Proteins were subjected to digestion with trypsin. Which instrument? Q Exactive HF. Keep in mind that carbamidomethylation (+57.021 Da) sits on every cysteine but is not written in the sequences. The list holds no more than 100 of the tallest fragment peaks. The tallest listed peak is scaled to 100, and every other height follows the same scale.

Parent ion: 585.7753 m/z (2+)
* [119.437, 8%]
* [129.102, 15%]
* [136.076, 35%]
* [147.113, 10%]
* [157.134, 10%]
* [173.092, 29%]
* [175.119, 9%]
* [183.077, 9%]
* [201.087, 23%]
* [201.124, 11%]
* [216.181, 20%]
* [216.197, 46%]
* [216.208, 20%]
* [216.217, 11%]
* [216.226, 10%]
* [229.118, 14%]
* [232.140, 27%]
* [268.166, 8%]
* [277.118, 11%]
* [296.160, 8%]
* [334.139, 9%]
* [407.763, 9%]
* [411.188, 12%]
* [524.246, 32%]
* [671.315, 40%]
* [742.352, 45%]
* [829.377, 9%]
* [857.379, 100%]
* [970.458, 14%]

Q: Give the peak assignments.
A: 136.076 = imm(Y); 173.092 = a2; 175.119 = y1; 183.077 = b2-H2O; 201.087 = b2; 201.124 = internal-ID-CO; 229.118 = internal-ID; 232.140 = y2; 296.160 = b3-H2O; 334.139 = internal-DAF; 411.188 = b4-H2O; 524.246 = y4; 671.315 = y5; 742.352 = y6; 857.379 = y7; 970.458 = y8

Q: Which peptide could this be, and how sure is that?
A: EAIDAFYEGR, probability 99%